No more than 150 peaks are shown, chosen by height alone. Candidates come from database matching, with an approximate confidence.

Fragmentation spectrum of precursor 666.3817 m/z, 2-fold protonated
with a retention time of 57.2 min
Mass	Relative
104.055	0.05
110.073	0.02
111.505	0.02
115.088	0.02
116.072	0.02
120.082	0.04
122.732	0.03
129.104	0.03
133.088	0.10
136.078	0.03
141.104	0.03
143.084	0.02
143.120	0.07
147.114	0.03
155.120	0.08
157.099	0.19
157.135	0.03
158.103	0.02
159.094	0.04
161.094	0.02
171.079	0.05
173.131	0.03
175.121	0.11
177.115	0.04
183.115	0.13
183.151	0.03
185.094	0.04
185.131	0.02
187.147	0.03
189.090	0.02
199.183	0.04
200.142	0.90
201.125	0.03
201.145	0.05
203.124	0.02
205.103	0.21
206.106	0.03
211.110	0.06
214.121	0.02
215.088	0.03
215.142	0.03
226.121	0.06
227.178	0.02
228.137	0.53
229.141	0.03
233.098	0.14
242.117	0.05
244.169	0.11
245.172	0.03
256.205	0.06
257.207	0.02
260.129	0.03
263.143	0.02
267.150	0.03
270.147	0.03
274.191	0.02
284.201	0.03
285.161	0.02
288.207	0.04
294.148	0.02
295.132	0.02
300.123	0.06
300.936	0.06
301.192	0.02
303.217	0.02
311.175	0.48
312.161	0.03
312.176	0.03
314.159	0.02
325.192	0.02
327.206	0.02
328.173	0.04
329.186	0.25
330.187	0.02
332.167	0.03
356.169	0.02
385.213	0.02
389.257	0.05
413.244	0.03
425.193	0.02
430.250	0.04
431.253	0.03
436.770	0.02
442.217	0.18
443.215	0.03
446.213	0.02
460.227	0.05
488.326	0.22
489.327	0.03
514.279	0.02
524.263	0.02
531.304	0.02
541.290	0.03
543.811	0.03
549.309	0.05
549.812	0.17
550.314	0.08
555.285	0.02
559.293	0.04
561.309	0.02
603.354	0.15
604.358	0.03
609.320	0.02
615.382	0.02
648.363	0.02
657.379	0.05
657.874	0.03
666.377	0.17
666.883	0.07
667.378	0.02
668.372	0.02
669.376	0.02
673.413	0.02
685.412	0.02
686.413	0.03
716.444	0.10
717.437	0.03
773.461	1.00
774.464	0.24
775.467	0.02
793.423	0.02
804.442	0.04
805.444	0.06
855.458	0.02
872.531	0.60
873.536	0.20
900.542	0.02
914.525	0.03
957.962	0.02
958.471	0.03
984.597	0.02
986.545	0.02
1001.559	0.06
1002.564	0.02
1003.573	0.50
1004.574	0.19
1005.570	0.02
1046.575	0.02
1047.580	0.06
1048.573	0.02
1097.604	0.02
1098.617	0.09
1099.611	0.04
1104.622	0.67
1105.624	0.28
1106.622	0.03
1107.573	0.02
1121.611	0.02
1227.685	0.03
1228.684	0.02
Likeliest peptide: NLTMVGLDVTLR (near certain)
Modified residues: none
Backbone bonds with an ion: 10 of 11
Neutral mass: 1330.749 Da
Order not fixed by the main ion series: N1-L2
Marked peaks:
Imm-M	104.055
int(VG-CO)	129.104
int(VG)	157.099
int(VG) M+1	158.103
int(VT-CO)	173.131
y1	175.121
int(VT-H2O)	183.115
int(LT-CO)	187.147
a2	200.142
int(VT)	201.125
a2 M+1	201.145
int(TM-CO)	205.103
int(TM-CO) M+1	206.106
b2-NH3	211.110
int(TM-H2O)	215.088
int(LT)	215.142
b2	228.137
b2 M+1	229.141
int(TM)	233.098
y2	288.207
a3	301.192
b3-H2O	311.175
b3-NH3	312.161
b3-H2O M+1	312.176
int(TMV-H2O)	314.159
b3	329.186
b3 M+1	330.187
int(TMV)	332.167
int(VGLD)	385.213
y3	389.257
y8++	436.770
b4-H2O	442.217
b4	460.227
y4	488.326
y4 M+1	489.327
a5	531.304
b5-H2O	541.290
y10-H2O++	543.811
b5	559.293
y5	603.354
y5 M+1	604.358
parent-H2O++	657.379
parent++	666.377
parent++ M+1	666.883
parent++ M+2	667.378
y6	716.444
y7	773.461
y7 M+1	774.464
y7 M+2	775.467
y8	872.531
y8 M+1	873.536
y9-NH3	986.545
y9	1003.573
y9 M+1	1004.574
y9 M+2	1005.570
y10	1104.622
y10 M+1	1105.624
y10 M+2	1106.622

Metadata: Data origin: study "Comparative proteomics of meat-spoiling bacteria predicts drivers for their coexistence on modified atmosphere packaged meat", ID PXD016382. Experimental condition: material: bacterial cells; medium: meat simulation medium; time: exponential growth phase. Cleaved with trypsin. How were the spectra acquired? On Q Exactive HF-X, using HCD.